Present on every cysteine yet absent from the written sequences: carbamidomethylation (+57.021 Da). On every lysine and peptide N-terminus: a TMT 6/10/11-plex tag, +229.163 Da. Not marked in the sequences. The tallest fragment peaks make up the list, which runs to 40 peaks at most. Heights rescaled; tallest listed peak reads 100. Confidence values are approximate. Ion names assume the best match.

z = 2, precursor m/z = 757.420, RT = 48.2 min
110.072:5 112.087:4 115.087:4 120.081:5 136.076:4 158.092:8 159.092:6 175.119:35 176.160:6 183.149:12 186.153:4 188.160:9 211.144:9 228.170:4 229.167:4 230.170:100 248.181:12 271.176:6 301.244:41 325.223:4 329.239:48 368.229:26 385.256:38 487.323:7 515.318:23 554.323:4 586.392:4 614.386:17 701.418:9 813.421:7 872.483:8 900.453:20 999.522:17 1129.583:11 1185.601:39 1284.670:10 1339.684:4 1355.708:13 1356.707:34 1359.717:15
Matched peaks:
112.087  imm. R-NH3
158.092  y1-NH3
159.092  imm. W
175.119  y1
183.149  internal-PL-CO
211.144  internal-PL
230.170  intact tag
271.176  y2-NH3
301.244  a1
329.239  b1
368.229  y3-NH3
385.256  y3
487.323  a2
515.318  b2
586.392  a3
614.386  b3
701.418  b4
813.421  y7
872.483  b6
900.453  y8
999.522  y9
1129.583  b8
1185.601  y10
Shortlist:
1. VWVSGNQEPLR: 0.99
PTMs: only the fixed ones
Explained intensity: 78%
Cleavages seen: 7 of 10
Source protein: Nucleoid-associated protein Synpcc7942_0464 (Synpcc7942_0464, Q8GMT0)
Species: Synechococcus elongatus
Observed mass: 1512.825 Da
Order not fixed by the main ion series: G5-N6, Q7-E8, P9-L10

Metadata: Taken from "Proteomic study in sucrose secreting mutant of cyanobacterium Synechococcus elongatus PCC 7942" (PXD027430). The sample analysed here came from Synechococcus elongatus PCC 7942 = FACHB-805. The sample: strain: PCC 7942. The peptides come from proteins digested with trypsin. Note that the instrument was Q Exactive HF.